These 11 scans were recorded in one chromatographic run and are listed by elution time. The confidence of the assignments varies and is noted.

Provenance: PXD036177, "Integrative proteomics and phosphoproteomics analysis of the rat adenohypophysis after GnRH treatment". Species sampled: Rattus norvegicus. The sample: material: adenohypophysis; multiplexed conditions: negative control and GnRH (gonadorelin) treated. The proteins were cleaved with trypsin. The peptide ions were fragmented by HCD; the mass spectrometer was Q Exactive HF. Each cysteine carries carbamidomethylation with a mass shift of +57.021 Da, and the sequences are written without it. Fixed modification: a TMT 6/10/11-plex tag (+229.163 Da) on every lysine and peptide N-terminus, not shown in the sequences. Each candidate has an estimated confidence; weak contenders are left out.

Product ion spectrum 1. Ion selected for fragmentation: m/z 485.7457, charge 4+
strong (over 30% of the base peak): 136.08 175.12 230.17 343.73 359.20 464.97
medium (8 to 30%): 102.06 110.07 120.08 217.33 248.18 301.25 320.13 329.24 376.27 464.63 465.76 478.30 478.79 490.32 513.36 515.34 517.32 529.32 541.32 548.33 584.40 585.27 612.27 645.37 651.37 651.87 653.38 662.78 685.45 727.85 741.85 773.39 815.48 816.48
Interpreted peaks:
102.06	Imm-E
110.07	Imm-H
175.12	y1
230.17	intact tag
301.25	a1
329.24	b1
359.20	y3
517.32	b3
612.27	y11++
662.78	y12++
741.85	b12++
Peptide call: VSTVTTHSSDSEVPSR + a sodium ion in place of a proton (+21.982 Da) (site open)
Reliability: 40%
Other contenders: something unlisted, 60%
Precursor neutral mass: 1938.954 Da

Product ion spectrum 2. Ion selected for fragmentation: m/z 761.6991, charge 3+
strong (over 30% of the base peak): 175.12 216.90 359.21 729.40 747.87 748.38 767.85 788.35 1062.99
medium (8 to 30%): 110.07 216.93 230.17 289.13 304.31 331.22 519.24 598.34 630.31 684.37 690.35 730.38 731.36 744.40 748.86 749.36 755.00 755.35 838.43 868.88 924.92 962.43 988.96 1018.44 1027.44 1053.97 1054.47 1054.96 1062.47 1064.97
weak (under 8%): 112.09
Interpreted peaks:
112.09	Imm-R-NH3
175.12	y1
230.17	intact tag
289.13	y2-NH3
331.22	a1
359.21	b1
519.24	b2
731.36	y6-NH3
747.87	y10++
748.38	y6
755.35	precursor-H2O+++
767.85	b9++
788.35	b5
924.92	b12++
962.43	y14++
988.96	b13++
1054.47	b14++
Peptide call: ECGPDNKCDSNLQMR as its M+1 isotope
Reliability: 99%
Formula: C85[13C]8H154N26[15N]2O32S3
Precursor neutral mass: 2282.075 Da (M+1 peak)
Residues whose order the peaks leave open: G3-D5, N6-D9, S10-L12

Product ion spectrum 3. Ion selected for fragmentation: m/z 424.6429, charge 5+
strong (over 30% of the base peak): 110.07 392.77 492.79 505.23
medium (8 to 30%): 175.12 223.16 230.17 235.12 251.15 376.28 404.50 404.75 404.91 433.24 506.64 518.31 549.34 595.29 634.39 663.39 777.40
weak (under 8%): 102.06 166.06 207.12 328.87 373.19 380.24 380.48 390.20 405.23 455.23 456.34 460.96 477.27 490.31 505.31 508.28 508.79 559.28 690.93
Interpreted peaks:
102.06	Imm-E
110.07	Imm-H
207.12	int(PH-CO)
223.16	int(HI-CO)
230.17	intact tag
235.12	int(PH)
251.15	int(HI)
328.87	y6+++
376.28	y1
390.20	b1
405.23	int(PHIG)
455.23	b6++
460.96	y10+++
492.79	y6++
505.23	b2
505.31	y2
506.64	y11+++
518.31	int(PHIGL)
549.34	y7++
634.39	y9++
663.39	y4
690.93	y10++
Peptide call: CDPHIGLLHR[Dimethyl]GTEK
Reliability: 85%
Other contenders: something unlisted, 15%
Formula: C87[13C]8H157N25[15N]2O25S
Precursor neutral mass: 2118.178 Da
Residues whose order the peaks leave open: H9-R10, G11-T12

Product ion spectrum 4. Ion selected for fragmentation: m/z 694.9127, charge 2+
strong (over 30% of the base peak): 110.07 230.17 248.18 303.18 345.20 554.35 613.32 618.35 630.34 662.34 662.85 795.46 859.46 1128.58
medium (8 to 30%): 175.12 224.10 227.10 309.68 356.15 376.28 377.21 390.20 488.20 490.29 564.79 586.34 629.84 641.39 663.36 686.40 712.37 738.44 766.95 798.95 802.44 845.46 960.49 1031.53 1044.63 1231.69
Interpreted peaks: none
Peptide call: unknown
Precursor neutral mass: 1387.811 Da

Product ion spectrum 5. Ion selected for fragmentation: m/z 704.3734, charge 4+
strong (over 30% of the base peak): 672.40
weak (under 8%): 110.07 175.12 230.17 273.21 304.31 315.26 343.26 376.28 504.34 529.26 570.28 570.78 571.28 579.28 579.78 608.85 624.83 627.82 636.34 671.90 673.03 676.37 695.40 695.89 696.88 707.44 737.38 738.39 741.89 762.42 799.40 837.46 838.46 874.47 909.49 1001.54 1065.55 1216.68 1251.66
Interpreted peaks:
110.07	Imm-H
230.17	intact tag
315.26	a1
343.26	b1
376.28	y1
504.34	y2
608.85	y8++
624.83	b9++
707.44	b4
741.89	b11++
762.42	y4
799.40	b12++
909.49	y5
1216.68	y8
Peptide call: LQVHHSETSPHDPPLFEEQK as its M+1 isotope
Reliability: 90%
Formula: C120[13C]8H195N31[15N]2O38
Organism: Rattus norvegicus
Precursor neutral mass: 2813.464 Da (M+1 peak)
Residues whose order the peaks leave open: Q2-H4, H5-S9, P10-H11, P13-L15

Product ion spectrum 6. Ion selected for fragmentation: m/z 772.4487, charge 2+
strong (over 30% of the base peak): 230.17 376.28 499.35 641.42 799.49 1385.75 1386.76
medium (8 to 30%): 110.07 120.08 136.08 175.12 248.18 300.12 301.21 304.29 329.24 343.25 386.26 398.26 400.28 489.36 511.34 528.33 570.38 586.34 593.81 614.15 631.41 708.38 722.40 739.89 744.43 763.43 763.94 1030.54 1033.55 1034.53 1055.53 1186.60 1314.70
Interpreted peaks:
136.08	Imm-Y
230.17	intact tag
376.28	y1
386.26	b2
489.36	y2
763.43	precursor-H2O++
763.94	precursor-NH3++
1055.53	b7
Peptide call: GVQYLNEIK, carrying a sodium ion in place of a proton (+21.982 Da) at an undetermined site
Reliability: 40%
Other contenders: something unlisted, 60%
Precursor neutral mass: 1542.883 Da

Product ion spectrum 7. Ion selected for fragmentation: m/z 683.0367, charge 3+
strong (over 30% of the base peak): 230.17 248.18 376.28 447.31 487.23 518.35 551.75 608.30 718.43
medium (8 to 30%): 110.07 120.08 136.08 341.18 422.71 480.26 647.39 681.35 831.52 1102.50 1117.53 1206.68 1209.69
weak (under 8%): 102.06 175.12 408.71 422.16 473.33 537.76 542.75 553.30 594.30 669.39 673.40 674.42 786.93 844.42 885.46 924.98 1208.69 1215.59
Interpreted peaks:
102.06	Imm-E
110.07	Imm-H
136.08	Imm-Y
230.17	intact tag
341.18	b4++
376.28	y1
422.16	int(YEE)
422.71	b5++
447.31	y2
487.23	b6++
518.35	y3
542.75	b7-H2O++
551.75	b7++
553.30	b3
608.30	b8++
647.39	y4
681.35	b4
718.43	y5
831.52	y6
844.42	b5
1102.50	b7
1215.59	b8
Peptide call: GHEQYEELLAEAAK as its M+1 isotope
Reliability: 99%
Formula: C85[13C]8H146N20[15N]2O29
Organism: Rattus norvegicus
Precursor neutral mass: 2046.088 Da (M+1 peak)
Residues whose order the peaks leave open: G1-E3

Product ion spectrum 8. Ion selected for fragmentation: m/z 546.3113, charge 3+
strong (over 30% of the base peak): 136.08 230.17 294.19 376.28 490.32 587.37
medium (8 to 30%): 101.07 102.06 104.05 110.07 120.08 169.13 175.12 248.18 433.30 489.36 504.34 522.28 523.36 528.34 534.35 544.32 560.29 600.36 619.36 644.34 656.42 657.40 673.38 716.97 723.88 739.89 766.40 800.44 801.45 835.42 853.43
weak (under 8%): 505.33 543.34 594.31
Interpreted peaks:
102.06	Imm-E
120.08	Imm-F
136.08	Imm-Y
230.17	intact tag
294.19	y4++
376.28	y1
433.30	y2
490.32	y3
522.28	b2
587.37	y4
766.40	b4
835.42	b5-H2O
853.43	b5
Peptide call: YEPFSPVPGGK as its M+1 isotope
Reliability: 99%
Formula: C72[13C]8H120N14[15N]2O20
Organism: Rattus norvegicus
Precursor neutral mass: 1635.912 Da (M+1 peak)
Residues whose order the peaks leave open: Y1-E2, P3-F4, P6-V7

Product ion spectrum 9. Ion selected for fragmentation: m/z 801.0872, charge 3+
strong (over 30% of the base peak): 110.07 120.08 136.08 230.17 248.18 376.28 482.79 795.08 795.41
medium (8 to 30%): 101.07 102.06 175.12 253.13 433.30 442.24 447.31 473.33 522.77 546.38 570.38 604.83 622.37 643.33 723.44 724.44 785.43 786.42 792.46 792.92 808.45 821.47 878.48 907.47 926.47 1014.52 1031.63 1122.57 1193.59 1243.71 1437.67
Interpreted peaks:
101.07	Imm-Q
102.06	Imm-E
120.08	Imm-F
230.17	intact tag
376.28	y1
442.24	int(RDGL)
482.79	y6++
546.38	y3
604.83	y8++
795.08	precursor-H2O+++
795.41	precursor-NH3+++
1193.59	b9
1437.67	b11
Peptide call: AGTQIENIDEDFRDGLK plus a sodium ion in place of a proton (+21.982 Da), site not determined
Reliability: 25%
Other contenders: something unlisted, 75%
Precursor neutral mass: 2400.240 Da

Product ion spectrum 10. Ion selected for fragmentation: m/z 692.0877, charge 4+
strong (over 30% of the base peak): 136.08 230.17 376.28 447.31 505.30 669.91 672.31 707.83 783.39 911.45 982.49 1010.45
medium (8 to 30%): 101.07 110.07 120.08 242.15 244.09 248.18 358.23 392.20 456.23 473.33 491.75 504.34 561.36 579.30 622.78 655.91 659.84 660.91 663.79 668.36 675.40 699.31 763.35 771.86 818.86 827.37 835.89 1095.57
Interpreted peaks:
101.07	Imm-Q
120.08	Imm-F
136.08	Imm-Y
230.17	intact tag
242.15	int(LQ)
244.09	int(DQ)
358.23	b1
376.28	y1
447.31	y2
505.30	b2
561.36	y3
622.78	y9++
663.79	y10-NH3++
668.36	b3
672.31	y10++
675.40	y4
699.31	y11-NH3++
707.83	y11++
763.35	y12-NH3++
771.86	y12++
783.39	b4
827.37	y13-NH3++
835.89	y13++
911.45	b5
982.49	b6
1095.57	b7
Peptide call: QFYDQALQQAVMDDDANNAK, carrying a sodium ion in place of a proton (+21.982 Da) at an undetermined site
Reliability: 90%
Precursor neutral mass: 2764.322 Da

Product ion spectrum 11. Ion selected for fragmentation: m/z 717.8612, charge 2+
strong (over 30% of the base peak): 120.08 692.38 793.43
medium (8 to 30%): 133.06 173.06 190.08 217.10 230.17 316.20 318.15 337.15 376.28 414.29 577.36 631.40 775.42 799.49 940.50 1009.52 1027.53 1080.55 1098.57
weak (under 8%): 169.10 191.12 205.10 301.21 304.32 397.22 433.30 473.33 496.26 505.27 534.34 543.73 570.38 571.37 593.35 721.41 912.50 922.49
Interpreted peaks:
120.08	Imm-F
133.06	y1
173.06	y2-NH3
190.08	y2
205.10	int(FG)
230.17	intact tag
301.21	b1
337.15	y3
414.29	b2
577.36	b3
692.38	b4
775.42	b5-H2O
793.43	b5
912.50	a6
922.49	b6-H2O
940.50	b6
1009.52	b7-H2O
1027.53	b7
1080.55	b8-H2O
1098.57	b8
Peptide call: ALYDTFSAFGN
Reliability: 99%
Formula: C64[13C]4H96N13[15N]O20
Precursor neutral mass: 1433.708 Da
Residues whose order the peaks leave open: none